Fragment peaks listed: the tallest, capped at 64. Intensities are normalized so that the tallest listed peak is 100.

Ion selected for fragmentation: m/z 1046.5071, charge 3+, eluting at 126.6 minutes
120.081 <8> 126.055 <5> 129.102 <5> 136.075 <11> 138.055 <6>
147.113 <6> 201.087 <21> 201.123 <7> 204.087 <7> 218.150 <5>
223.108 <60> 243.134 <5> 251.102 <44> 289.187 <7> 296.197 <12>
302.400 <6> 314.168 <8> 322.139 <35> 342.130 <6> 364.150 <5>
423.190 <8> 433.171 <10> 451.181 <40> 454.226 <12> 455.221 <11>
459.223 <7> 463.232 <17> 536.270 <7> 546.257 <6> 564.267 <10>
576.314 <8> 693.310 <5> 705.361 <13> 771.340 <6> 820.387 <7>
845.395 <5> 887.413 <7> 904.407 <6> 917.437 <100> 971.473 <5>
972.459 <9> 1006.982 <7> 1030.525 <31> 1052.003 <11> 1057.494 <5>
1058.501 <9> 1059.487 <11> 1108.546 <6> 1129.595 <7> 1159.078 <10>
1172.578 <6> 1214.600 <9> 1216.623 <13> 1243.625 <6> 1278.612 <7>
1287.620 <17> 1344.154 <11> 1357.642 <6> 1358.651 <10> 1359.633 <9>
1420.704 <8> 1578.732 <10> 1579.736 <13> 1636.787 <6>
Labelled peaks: 147.113 = y1, 218.150 = y2, 289.187 = y3, 463.232 = y4, 576.314 = y5, 705.361 = y6, 820.387 = y7, 917.437 = y8, 459.223 = y8(2+), 1030.525 = y9, 1129.595 = y10, 1216.623 = y11, 1420.704 = y13, 1636.787 = y15, 887.413 = y16(2+), 1052.003 = y19(2+), 1108.546 = y20(2+), 1159.078 = y21(2+), 1287.620 = y23(2+), 1344.154 = y24(2+), 251.102 = b2, 322.139 = b3, 451.181 = b4, 564.267 = b5, 693.310 = b6, 129.102 = y1-H2O, 201.123 = y2-NH3, 1214.600 = y22-NH3(2+), 1278.612 = y23-H2O(2+), 433.171 = b4-H2O, 546.257 = b5-H2O, 904.407 = b8-H2O, 223.108 = a2, 423.190 = a4, 536.270 = a5, 201.087 = internal-AE, 243.134 = internal-EI, 314.168 = internal-AEI, 342.130 = internal-PDE, 364.150 = internal-YAE, 120.081 = immonium F, 136.075 = immonium Y
Ranked matches:
- SYAEIEQTITLDHSEGFSVLPDELC[+71.0371]AAK 90%
Modified residues: propionamide on C25
Theoretical neutral mass: 3136.4911 Da
Precursor error: +2.7 ppm
Share of listed intensity explained: 78%
Backbone bonds with an ion: 22 of 27
Source protein: Ankyrin-2 (Ank2, Q8C8R3)
Organism: Mus musculus
Neutral mass: 3136.499 Da
Order taken from the database: S1-Y2, T10-D12, S14-E15, G16-F17

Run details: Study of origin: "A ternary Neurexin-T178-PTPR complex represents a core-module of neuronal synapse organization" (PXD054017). Organisms in this study: Mus musculus and Rattus norvegicus. The sample: material: brain membrane fraction; treatment: none (input membranes); method: Q Exactive HF-X, HCD top25. Peptides were produced with trypsin as the protease. Acquired with HCD fragmentation.